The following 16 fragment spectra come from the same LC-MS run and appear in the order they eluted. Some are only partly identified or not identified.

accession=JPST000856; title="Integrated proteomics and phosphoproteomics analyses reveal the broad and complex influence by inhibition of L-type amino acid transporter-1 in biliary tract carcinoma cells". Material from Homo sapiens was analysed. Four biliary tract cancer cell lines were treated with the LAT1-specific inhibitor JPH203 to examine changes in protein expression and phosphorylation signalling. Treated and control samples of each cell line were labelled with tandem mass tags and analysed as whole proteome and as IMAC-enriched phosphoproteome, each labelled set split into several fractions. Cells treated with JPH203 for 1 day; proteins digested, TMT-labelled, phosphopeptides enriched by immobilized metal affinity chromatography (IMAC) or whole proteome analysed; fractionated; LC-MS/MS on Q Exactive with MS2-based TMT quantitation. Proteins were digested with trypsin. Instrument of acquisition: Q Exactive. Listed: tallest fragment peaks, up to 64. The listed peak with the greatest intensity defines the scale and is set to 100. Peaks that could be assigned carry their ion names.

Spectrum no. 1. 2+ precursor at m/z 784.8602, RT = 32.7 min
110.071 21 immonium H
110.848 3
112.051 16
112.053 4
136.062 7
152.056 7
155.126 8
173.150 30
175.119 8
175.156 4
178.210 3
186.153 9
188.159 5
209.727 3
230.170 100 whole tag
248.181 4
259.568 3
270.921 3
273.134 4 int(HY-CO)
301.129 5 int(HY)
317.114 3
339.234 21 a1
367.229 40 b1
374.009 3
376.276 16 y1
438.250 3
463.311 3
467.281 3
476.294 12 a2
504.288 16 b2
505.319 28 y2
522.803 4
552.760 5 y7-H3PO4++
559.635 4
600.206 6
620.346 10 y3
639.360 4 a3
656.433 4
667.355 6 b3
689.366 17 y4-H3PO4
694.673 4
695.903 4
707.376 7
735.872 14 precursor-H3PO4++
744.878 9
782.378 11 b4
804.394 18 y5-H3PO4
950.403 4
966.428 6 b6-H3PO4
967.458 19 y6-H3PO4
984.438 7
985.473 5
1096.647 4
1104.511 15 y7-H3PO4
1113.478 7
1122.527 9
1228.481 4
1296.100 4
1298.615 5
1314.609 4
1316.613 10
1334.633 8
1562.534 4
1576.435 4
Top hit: (tmt)-HHYDS(ph)DEK(tmt)
Confidence in the match: almost certain, 99%

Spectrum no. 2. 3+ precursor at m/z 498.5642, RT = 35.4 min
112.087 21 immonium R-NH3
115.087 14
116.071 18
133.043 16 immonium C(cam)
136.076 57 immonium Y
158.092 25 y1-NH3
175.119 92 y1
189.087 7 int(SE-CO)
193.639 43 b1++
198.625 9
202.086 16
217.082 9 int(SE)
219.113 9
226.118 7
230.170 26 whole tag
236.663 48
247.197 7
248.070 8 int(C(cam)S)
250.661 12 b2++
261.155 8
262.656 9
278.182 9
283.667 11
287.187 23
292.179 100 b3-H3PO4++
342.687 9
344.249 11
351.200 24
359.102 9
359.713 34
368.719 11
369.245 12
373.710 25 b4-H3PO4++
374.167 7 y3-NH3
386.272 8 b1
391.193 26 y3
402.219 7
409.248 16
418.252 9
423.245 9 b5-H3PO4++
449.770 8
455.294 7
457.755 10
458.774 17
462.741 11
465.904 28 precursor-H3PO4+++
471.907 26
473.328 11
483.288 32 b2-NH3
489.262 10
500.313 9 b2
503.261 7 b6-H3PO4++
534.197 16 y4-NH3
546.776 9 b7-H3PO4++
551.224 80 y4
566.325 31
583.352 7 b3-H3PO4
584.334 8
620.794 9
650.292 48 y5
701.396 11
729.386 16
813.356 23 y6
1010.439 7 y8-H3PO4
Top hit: (tmt)-RNT(ph)YVC(cam)SER
Confidence in the match: almost certain, 99%

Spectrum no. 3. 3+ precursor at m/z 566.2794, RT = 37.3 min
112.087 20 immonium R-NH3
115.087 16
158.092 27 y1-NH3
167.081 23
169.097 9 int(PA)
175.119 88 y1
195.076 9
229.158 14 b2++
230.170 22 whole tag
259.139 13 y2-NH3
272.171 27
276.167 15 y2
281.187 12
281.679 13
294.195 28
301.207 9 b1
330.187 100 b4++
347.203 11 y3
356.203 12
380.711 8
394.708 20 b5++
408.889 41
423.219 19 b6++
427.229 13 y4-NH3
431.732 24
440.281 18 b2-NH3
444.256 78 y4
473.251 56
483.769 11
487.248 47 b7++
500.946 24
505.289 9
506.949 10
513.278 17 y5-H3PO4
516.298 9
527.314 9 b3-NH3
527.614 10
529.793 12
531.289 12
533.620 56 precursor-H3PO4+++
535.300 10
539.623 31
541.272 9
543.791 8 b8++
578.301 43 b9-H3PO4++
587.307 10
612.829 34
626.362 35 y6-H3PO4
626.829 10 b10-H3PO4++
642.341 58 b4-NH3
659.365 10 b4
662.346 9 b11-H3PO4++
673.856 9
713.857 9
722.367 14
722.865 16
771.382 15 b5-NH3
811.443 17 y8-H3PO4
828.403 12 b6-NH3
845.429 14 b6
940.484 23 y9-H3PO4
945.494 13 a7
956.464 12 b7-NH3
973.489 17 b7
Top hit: (tmt)-ARSDEGQLS(ph)PATR
Confidence in the match: almost certain, 99%

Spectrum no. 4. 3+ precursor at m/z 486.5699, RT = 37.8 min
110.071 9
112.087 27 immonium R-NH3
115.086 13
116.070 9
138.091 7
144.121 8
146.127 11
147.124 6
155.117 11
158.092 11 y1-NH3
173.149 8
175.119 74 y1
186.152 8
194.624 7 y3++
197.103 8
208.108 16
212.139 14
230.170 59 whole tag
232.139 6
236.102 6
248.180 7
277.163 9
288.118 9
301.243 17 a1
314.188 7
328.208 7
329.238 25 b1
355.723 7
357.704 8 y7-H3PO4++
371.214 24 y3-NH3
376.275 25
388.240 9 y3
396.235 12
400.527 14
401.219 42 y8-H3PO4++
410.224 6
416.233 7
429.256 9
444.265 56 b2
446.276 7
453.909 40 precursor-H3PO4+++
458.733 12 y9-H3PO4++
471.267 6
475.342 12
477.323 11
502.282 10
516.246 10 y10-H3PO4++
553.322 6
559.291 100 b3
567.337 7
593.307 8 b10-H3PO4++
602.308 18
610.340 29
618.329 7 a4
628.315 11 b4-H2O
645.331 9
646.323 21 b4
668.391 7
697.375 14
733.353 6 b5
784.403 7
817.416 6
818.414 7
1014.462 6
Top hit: (tmt)-VDDSSGS(ph)IGRR
Confidence in the match: highly likely, 90%
Other contenders: (tmt)-VDDSS(ph)GSIGRR (less likely, 10%)
These differ only in where the modification sits.

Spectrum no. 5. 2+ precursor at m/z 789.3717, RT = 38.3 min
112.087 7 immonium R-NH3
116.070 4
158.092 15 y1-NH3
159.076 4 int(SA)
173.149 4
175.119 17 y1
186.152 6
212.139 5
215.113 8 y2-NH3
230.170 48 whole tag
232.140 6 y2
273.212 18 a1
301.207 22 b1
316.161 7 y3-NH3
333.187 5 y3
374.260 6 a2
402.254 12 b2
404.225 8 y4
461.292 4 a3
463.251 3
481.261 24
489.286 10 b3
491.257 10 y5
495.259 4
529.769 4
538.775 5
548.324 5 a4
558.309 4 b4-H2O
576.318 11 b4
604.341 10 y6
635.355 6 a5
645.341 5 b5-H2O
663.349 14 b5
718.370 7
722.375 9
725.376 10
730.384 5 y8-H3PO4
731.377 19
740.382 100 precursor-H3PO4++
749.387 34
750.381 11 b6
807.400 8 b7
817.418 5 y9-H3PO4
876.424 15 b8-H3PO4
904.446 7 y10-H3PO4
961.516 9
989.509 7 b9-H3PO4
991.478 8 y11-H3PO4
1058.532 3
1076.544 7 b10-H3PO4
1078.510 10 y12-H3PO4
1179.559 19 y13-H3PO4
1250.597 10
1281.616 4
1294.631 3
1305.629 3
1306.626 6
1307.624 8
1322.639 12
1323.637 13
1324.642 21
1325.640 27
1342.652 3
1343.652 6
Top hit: (tmt)-ATSSSSGS(ph)LSATGR
Confidence in the match: almost certain, 99%

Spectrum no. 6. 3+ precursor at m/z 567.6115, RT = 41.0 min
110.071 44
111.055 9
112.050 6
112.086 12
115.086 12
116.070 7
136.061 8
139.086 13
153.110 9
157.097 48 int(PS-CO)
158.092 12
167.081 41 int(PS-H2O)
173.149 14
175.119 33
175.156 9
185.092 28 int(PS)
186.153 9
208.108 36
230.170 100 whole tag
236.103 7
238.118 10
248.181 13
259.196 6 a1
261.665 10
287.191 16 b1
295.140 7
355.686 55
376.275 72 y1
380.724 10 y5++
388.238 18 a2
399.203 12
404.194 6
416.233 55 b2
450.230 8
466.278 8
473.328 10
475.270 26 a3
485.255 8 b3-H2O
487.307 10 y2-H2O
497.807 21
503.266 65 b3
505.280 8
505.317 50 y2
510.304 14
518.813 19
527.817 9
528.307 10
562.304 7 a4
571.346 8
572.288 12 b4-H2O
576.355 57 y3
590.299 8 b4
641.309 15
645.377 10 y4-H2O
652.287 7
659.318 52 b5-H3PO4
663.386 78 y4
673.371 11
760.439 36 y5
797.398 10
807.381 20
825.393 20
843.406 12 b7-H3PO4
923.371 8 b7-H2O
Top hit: (tmt)-GESSS(ph)PSPSAEK(tmt)
Confidence in the match: highly likely, 95%

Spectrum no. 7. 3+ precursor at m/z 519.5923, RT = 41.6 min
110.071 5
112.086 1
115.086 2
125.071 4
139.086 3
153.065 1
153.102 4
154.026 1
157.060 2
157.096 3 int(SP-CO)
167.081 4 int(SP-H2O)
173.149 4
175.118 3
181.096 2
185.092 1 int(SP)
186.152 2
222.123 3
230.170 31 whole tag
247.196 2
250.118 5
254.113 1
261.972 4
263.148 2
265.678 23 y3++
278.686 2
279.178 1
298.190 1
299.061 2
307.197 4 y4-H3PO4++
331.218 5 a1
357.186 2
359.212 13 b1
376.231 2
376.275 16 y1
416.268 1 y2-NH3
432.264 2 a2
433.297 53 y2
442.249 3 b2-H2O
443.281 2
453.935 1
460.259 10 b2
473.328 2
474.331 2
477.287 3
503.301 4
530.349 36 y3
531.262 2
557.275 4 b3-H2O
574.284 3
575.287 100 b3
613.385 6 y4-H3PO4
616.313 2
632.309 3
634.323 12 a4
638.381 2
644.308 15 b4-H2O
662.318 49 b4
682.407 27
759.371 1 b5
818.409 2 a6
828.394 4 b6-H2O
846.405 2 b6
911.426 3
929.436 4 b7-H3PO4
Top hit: (tmt)-ETDSPST(ph)PGK(tmt)
Confidence in the match: almost certain, 98%

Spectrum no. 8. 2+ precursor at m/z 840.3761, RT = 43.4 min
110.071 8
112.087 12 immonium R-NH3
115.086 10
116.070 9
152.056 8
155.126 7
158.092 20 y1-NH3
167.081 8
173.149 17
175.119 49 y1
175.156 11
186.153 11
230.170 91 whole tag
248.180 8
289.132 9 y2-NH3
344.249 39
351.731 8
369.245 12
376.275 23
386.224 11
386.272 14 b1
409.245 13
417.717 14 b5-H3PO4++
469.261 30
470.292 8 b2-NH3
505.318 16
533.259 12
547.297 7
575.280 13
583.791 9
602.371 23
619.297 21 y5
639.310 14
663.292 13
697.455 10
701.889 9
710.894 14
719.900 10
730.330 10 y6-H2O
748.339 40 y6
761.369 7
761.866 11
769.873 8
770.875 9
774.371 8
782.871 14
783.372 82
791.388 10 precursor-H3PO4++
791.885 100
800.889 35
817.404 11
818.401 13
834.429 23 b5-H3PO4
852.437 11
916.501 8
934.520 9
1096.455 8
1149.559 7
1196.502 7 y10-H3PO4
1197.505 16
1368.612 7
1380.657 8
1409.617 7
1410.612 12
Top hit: (tmt)-RTYS(ph)DEANQMR
Confidence in the match: more likely than not, 75%
Other contenders: (tmt)-RT(ph)YSDEANQMR (less likely, 15%)
These differ only in where the modification sits.

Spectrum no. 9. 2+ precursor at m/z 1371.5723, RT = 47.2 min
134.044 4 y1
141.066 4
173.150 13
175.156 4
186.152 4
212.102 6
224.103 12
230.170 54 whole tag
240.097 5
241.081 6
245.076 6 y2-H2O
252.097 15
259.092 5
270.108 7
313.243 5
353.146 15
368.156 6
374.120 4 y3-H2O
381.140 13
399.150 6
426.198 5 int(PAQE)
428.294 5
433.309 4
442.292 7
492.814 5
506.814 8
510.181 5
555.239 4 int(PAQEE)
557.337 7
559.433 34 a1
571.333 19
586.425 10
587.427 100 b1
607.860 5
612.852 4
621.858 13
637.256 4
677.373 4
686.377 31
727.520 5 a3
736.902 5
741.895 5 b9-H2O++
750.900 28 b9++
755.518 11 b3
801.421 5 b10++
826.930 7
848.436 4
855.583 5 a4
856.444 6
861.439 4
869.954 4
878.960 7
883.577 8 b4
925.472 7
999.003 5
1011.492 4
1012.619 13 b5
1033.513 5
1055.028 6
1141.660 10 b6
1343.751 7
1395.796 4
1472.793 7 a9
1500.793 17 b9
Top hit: (tmt)-K(tmt)PAQEETEETSS(ph)QES(ph)AEED
Confidence in the match: less likely, 35%
Other contenders: (tmt)-K(tmt)PAQEETEETS(ph)SQES(ph)AEED (less likely, 30%); (tmt)-K(tmt)PAQEETEETS(ph)S(ph)QESAEED (less likely, 20%)
These differ only in where the modification sits.

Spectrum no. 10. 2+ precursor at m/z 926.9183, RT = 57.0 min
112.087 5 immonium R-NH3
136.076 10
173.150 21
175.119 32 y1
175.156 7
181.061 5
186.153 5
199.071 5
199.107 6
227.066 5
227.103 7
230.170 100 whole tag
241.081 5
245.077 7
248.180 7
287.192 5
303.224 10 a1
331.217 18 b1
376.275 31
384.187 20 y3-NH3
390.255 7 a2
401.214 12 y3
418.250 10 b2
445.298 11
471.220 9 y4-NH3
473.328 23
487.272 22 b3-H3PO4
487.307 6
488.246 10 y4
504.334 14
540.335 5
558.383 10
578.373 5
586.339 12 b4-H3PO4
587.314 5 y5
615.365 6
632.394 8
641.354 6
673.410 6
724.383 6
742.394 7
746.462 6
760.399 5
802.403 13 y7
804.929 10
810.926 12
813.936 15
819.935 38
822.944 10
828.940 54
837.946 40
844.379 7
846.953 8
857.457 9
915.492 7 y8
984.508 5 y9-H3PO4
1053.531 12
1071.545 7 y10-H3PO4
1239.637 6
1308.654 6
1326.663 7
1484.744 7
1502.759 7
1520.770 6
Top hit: (tmt)-TSS(ph)VSS(ph)ISQVSPER
Confidence in the match: more likely than not, 80%
Other contenders: (tmt)-TSS(ph)VS(ph)SISQVSPER (less likely, 15%)
These differ only in where the modification sits.

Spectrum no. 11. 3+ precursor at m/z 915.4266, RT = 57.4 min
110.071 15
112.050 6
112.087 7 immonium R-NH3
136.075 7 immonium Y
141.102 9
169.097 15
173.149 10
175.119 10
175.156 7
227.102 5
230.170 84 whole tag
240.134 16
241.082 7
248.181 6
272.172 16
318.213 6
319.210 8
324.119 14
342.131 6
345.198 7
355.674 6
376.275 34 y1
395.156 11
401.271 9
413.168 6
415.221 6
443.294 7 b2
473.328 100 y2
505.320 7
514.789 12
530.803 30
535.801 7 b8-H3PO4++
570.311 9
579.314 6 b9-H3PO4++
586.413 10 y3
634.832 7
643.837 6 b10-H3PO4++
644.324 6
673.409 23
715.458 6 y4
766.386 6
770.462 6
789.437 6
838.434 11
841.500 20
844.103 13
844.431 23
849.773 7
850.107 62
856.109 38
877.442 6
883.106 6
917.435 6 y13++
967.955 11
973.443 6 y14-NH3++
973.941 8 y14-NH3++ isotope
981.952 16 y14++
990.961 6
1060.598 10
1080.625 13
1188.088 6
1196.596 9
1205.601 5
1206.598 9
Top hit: (tmt)-GRTAS(ph)ETRSEGS(ph)EYEEIPK(tmt)
Confidence in the match: less likely, 25%
Other contenders: (tmt)-GRTAS(ph)ETRSEGSEY(ph)EEIPK(tmt) (less likely, 25%); (tmt)-GRT(ph)ASETRSEGS(ph)EYEEIPK(tmt) (less likely, 20%); (tmt)-GRT(ph)ASETRSEGSEY(ph)EEIPK(tmt) (less likely, 20%)
These differ only in where the modification sits.

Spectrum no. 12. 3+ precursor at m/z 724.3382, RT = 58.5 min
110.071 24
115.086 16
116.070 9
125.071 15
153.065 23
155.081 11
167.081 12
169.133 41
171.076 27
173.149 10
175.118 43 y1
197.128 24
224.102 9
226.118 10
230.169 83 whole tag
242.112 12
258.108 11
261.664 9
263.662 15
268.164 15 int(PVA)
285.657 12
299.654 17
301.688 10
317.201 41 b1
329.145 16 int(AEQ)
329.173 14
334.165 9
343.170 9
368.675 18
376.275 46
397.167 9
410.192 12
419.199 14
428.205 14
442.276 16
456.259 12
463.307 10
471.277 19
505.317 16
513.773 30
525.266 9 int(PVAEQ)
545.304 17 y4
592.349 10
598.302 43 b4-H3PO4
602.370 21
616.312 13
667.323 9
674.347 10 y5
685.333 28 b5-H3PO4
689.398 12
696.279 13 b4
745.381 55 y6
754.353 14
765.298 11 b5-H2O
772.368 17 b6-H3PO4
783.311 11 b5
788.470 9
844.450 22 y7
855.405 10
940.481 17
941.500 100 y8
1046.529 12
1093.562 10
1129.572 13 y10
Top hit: (tmt)-SPS(ph)DSSTASTPVAEQIER
Confidence in the match: more likely than not, 70%
Other contenders: (tmt)-S(ph)PSDSSTASTPVAEQIER (less likely, 25%)
These differ only in where the modification sits.

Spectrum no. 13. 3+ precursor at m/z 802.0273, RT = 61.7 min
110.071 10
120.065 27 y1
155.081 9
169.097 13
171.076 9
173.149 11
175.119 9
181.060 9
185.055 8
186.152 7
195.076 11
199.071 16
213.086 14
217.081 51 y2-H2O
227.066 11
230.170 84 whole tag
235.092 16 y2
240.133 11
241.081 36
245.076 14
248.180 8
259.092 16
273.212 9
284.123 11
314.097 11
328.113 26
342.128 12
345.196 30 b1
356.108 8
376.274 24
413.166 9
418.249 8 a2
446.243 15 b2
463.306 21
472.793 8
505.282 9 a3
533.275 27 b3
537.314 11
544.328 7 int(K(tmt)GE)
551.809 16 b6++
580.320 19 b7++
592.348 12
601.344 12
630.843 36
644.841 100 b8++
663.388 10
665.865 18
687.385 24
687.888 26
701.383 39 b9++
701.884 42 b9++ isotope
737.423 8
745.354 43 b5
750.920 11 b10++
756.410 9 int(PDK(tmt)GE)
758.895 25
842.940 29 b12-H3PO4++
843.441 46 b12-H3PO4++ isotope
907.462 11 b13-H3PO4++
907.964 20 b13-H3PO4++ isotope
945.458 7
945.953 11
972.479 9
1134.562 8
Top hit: (tmt)-DTSPDK(tmt)GELVS(ph)DEEEDT
Confidence in the match: almost certain, 99%

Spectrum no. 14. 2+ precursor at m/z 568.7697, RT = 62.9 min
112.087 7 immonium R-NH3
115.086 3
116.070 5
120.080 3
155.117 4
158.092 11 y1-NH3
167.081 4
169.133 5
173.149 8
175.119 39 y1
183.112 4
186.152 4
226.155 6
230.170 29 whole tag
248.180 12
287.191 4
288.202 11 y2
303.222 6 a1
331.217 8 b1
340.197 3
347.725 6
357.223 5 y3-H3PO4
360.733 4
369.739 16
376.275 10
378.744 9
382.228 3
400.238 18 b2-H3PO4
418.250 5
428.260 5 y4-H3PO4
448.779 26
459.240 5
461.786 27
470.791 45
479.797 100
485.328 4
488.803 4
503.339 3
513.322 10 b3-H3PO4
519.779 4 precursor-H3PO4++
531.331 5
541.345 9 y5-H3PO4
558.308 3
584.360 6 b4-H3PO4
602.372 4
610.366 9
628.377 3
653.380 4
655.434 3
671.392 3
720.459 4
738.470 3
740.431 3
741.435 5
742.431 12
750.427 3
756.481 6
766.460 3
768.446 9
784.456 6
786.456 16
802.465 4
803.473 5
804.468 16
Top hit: (tmt)-TS(ph)LAS(ph)LR
Confidence in the match: more likely than not, 70%
Other contenders: (tmt)-T(ph)SLAS(ph)LR (less likely, 20%); (tmt)-TS(ph)IAS(ph)LR (less likely, 10%)

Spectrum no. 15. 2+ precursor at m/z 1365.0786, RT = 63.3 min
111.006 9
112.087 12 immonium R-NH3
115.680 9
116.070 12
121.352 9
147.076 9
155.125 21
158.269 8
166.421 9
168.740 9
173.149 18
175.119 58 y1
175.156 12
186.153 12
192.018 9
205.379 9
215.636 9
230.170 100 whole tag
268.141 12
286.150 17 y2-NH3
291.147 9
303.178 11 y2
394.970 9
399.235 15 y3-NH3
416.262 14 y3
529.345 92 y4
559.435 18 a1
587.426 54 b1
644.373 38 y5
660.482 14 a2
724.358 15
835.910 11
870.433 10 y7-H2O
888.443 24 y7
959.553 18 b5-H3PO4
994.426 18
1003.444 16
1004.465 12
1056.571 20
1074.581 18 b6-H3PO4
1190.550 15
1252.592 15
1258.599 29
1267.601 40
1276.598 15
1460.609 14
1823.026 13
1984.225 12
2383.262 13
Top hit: (tmt)-K(tmt)TSS(ph)DDES(ph)EEDEDDLLQR
Confidence in the match: about even, 50%
Other contenders: (tmt)-K(tmt)TS(ph)SDDES(ph)EEDEDDLLQR (less likely, 35%); (tmt)-K(tmt)T(ph)SSDDES(ph)EEDEDDLLQR (less likely, 10%)
These differ only in where the modification sits.

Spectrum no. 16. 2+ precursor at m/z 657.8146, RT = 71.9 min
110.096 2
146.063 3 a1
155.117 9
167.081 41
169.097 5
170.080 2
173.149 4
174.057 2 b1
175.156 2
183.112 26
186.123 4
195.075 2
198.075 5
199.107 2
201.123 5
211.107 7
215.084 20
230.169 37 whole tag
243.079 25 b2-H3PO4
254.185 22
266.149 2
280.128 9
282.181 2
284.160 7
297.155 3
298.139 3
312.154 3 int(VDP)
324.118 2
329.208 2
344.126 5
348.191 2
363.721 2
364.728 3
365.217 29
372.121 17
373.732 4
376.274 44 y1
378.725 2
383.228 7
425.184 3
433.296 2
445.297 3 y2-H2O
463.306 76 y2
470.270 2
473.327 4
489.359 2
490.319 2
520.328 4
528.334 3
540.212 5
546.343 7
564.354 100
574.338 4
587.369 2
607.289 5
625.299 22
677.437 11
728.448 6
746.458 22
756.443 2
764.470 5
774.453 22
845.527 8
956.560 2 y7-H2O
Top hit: (ac)-MS(ph)VDPLSSK(tmt)
Confidence in the match: about even, 50%
Other contenders: (ac)-MSVDPLS(ph)SK(tmt) (about even, 45%)
These differ only in where the modification sits.